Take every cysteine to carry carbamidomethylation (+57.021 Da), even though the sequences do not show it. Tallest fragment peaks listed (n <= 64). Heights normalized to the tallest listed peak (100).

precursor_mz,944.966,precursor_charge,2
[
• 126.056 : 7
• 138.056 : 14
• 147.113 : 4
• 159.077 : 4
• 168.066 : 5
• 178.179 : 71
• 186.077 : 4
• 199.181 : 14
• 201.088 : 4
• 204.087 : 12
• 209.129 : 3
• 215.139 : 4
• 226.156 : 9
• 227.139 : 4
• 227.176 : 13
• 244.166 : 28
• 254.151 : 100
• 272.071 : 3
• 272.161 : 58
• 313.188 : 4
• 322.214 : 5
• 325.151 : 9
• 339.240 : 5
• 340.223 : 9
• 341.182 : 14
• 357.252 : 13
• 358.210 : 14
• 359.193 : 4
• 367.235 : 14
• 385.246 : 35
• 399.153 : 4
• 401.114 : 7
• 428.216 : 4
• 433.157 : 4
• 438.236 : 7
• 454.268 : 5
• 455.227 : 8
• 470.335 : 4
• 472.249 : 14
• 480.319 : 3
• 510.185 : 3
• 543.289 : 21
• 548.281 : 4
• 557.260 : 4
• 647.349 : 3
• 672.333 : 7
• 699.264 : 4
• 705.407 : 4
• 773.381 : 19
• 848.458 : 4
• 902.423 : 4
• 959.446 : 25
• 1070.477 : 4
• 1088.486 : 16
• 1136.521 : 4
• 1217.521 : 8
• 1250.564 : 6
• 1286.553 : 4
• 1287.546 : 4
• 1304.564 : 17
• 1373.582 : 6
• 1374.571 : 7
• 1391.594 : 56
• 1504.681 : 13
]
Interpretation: GTILISSEEGETEANNPK, confident
Modifications: none; Explained intensity: 72%; Bonds covered: 16 of 17; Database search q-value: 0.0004; Precursor neutral mass: 1887.917 Da; Residues the ladder does not order: G1-T2
Annotated peaks:
- y(1), 147.113
- b(2), 159.077
- int. IL-28, 199.181
- int. EA, 201.088
- int. TI, 215.139
- y(2)-18, 226.156
- y(2)-17, 227.139
- int. IL, 227.176
- y(2), 244.166
- b(3)-18, 254.151
- b(3), 272.161
- y(3)-17, 341.182
- a(4), 357.252
- y(3), 358.210
- b(4)-18, 367.235
- b(4), 385.246
- int. SSEE, 433.157
- y(4)-17, 455.227
- y(4), 472.249
- b(5)-18, 480.319
- y(5), 543.289
- y(6), 672.333
- y(7), 773.381
- y(8), 902.423
- y(9), 959.446
- y(10)-18, 1070.477
- y(10), 1088.486
- y(11), 1217.521
- y(12)-18, 1286.553
- y(12)-17, 1287.546
- y(12), 1304.564
- y(13)-18, 1373.582
- y(13)-17, 1374.571
- y(13), 1391.594
- y(14), 1504.681

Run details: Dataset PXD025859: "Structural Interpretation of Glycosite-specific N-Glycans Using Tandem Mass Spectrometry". The study develops StrucGP, an algorithm for interpreting site-specific N-glycan structures on intact glycopeptides from tandem mass spectra. Intact glycopeptides from mouse brain, Drosophila cells and a mixture of four standard glycoproteins were analysed, using different combinations of desalting and enrichment columns and exoglycosidase digestions (sialidase, fucosidase, hexosaminidase, galactosidase) to validate the structure assignments. Sample details: organism: Mus musculus; material: brain; treatment: fucosidase. The protease used was trypsin. Run on Orbitrap Fusion Lumos, fragmented with HCD.